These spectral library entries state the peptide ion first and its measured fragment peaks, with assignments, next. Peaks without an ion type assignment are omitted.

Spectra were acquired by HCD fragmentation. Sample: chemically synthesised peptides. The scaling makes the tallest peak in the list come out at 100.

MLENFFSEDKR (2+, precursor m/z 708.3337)
104.053 [6.1%] M immonium
175.119 [17.8%] y1
217.137 [92.8%] a2
243.134 [5.6%] internal LE
244.092 [6.1%] internal EN
245.132 [67.3%] b2
303.214 [100.0%] y2
357.176 [3.6%] internal LEN
374.174 [29.3%] b3
391.161 [3.8%] internal ENF
418.239 [8.1%] y3
464.732 [3.3%] y7++
488.217 [14.7%] b4
504.244 [2.7%] internal LENF
513.238 [2.5%] y8-NH3++
521.751 [33.8%] y8++
547.283 [10.1%] y4
577.267 [18.9%] y9-H2O++
586.272 [83.6%] y9++
617.275 [2.2%] b5-H2O
618.259 [7.2%] b5-NH3
634.315 [50.5%] y5
642.814 [46.9%] y10++
699.327 [27.8%] p-H2O++
699.824 [73.9%] p-NH3++
765.328 [6.1%] b6-NH3
781.383 [88.9%] y6
928.452 [45.8%] y7
1025.471 [8.4%] y8-NH3
1042.494 [60.7%] y8
1095.447 [2.8%] b9-H2O
1096.433 [4.9%] b9-NH3
1113.454 [27.7%] b9
1153.527 [5.3%] y9-H2O
1154.510 [18.1%] y9-NH3
1171.537 [67.5%] y9
1241.548 [2.5%] b10
1267.593 [2.5%] y10-NH3
1284.628 [8.6%] y10
ID confidence: firm

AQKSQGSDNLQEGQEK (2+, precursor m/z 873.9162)
129.102 [100.0%] y1-H2O
147.112 [16.9%] y1
183.076 [26.1%] b2-NH3
200.103 [75.5%] b2
276.155 [30.0%] y2
328.198 [30.1%] b3
415.230 [24.0%] b4
461.235 [59.9%] y4
543.289 [31.9%] b5
590.275 [35.9%] y5
600.305 [14.8%] b6
718.336 [18.0%] y6
774.370 [26.6%] y14++
865.412 [91.2%] p-NH3++
945.466 [23.3%] y8
1147.513 [24.2%] y10
1204.546 [39.7%] y11
1419.623 [41.1%] y13
ID confidence: firm